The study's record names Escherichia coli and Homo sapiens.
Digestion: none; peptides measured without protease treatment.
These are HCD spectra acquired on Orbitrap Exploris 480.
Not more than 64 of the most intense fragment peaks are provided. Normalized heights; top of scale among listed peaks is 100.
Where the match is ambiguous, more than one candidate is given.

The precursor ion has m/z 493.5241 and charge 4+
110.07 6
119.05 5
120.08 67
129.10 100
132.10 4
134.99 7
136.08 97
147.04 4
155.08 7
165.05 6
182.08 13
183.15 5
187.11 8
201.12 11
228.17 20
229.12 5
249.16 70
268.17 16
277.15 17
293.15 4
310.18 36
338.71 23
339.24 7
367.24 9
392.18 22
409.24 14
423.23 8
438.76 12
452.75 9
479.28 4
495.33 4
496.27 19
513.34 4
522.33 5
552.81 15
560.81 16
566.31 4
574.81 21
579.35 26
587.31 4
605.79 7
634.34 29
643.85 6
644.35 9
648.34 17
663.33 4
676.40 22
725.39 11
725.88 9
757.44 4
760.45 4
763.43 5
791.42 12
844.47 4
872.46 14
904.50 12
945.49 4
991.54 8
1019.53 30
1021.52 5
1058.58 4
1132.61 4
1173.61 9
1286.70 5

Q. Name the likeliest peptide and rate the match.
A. YIDLKDRPFFPGLVKY
Confidence: almost certain, 99%

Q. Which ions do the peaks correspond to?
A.
ion	m/z
y1	182.08
y2	310.18
y3	409.24
y4	522.33
y5	579.35
y6	676.40
y6(2+)	338.71
b2	277.15
b3	392.18
b9(2+)	574.81
b10(2+)	648.34
y2-NH3	293.15
a2	249.16
internal PG	155.08
internal ID-CO	201.12
internal VK	228.17
internal ID	229.12
internal PGL	268.17
internal PGLV	367.24
internal PGLVK	495.33
imm F	120.08
imm Y	136.08

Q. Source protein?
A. Putative nucleoside diphosphate kinase (NME2P1, O60361, Homo sapiens), residues 37 to 52 (not unique: other genes encoding it, 1).